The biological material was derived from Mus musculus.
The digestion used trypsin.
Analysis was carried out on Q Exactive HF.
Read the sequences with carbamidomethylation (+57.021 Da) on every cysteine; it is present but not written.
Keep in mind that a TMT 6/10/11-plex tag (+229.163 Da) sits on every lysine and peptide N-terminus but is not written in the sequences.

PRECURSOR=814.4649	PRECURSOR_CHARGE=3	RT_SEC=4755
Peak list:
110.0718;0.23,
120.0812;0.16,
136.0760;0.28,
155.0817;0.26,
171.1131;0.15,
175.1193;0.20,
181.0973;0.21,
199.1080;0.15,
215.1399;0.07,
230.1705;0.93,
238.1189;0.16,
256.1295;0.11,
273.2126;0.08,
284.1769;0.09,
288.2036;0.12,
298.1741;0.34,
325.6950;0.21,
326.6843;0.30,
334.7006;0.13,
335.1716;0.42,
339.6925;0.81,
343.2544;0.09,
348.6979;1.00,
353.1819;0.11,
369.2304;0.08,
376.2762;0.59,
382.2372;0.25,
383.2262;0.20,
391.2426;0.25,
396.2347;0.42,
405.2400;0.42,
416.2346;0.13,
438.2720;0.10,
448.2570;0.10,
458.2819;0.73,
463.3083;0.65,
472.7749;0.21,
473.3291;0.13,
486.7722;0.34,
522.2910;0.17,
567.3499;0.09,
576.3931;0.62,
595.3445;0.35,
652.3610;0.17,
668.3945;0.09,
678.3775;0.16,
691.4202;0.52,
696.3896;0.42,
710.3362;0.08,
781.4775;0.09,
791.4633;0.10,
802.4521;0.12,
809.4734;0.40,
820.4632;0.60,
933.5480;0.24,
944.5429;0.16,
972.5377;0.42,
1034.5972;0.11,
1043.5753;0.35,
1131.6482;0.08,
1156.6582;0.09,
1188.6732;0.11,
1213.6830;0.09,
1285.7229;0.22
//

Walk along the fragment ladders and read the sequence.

The precursor is at m/z 814.4649, its charge is 3+, and its neutral mass is 2440.373 Da.

The y-ion series, read from the C-terminus, with a start of 19.018 (water plus a proton):
y1 376.2762: +357.2584 = K(+229.16)
y2 463.3083: +87.0321 = S
y3 576.3931: +113.0848 = L/I
y4 691.4202: +115.0271 = D
y5 820.4632: +129.0430 = E
y6 933.5480: +113.0848 = L/I
y7 1034.5972: +101.0492 = T
y8 1131.6482: +97.0510 = P
y9 1188.6732: +57.0250 = G
y10 1285.7229: +97.0497 = P
Subtracting the last y ion from MH+: 1155.66 = an unread stretch

Starting from a proton (1.007), the b series reads from the N-terminus:
b1 343.2544: +342.2471 = L/I with the terminal +229.16
b2 458.2819: +115.0275 = D
b3 595.3445: +137.0626 = H
b4 696.3896: +101.0451 = T
b5 809.4734: +113.0838 = L/I
b6 972.5377: +163.0643 = Y
b7 1043.5753: +71.0376 = A
b8 1156.6582: +113.0829 = L/I

LDHTLYALPGPTIEDLSK is the matched peptide, and its calculated mass is 2440.362 Da. Caveat: nothing in these steps tells L from I.

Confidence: high, 99%
Matched peaks: 110.0718 Imm-H, 136.0760 Imm-Y, 155.0817 internal PG, 171.1131 internal PT-CO, 181.0973 internal PT-H2O, 199.1080 internal PT, 215.1399 internal TL, 230.1705 whole tag, 238.1189 internal GPT-H2O, 256.1295 internal GPT, 298.1741 b3^2, 339.6925 b4-H2O^2, 343.2544 b1, 348.6979 b4^2, 353.1819 internal PGPT, 376.2762 y1, 396.2347 b5-H2O^2, 405.2400 b5^2, 458.2819 b2, 463.3083 y2, 486.7722 b6^2, 522.2910 b7^2, 567.3499 a3, 576.3931 y3, 595.3445 b3, 668.3945 a4, 678.3775 b4-H2O, 691.4202 y4, 696.3896 b4, 781.4775 a5, 791.4633 b5-H2O, 802.4521 y5-H2O, 809.4734 b5, 820.4632 y5, 933.5480 y6, 944.5429 a6, 972.5377 b6, 1034.5972 y7, 1043.5753 b7, 1131.6482 y8, 1156.6582 b8, 1188.6732 y9, 1285.7229 y10